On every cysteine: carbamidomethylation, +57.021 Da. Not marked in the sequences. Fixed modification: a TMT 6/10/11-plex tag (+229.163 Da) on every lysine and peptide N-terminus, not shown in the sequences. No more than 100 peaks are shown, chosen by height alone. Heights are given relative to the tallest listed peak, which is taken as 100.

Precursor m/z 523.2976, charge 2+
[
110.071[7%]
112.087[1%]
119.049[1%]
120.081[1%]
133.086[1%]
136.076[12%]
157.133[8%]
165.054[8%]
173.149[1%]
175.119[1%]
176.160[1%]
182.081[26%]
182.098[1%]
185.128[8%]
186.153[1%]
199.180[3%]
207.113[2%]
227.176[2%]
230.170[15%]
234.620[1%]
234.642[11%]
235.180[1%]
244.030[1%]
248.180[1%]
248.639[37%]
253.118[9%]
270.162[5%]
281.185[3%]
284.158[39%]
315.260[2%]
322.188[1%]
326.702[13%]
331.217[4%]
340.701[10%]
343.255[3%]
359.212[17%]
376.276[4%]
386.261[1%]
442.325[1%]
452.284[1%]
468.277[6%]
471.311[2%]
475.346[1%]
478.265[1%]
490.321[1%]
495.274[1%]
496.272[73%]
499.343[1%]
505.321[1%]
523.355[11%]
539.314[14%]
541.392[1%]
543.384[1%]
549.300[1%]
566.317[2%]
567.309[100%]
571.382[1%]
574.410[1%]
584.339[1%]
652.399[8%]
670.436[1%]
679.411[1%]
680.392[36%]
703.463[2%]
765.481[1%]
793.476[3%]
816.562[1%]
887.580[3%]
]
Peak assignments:
b_3+: 567.309
b_2+: 496.272
b_4+: 680.392
y_1+: 182.081
b_1+: 359.212
whole tag: 230.170
a_3+: 539.314
immonium Y: 136.076
b_4++: 340.701
y_2+: 253.118
internal AL-CO: 157.133
internal AL: 185.128
a_4+: 652.399
immonium H: 110.071
a_2+: 468.277
a_1+: 331.217
b_5+: 793.476
internal LL-CO: 199.180
internal LL: 227.176
internal HAL: 322.188
b_2-H2O+: 478.265
a_5+: 765.481
b_3-H2O+: 549.300
Possible identities:
#1 EHALLAY (99%)
Molecular formula: C46[13C]4H77N10[15N]O13; Precursor error: -0.0 ppm; Intensity explained: 69%; Bond coverage: 6 of 6; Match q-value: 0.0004; Measured neutral mass: 1044.581 Da; Termini: one end was not made by the enzyme; Order not shown by the fragments: none

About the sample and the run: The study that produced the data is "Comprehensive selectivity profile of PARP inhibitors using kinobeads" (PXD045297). The sample material stems from Homo sapiens. Sample conditions: material: lysate mix of HEK293, K-562, HepG2 cells and placenta; method: kinobeads pull-down, TMT labelled. Protease: trypsin.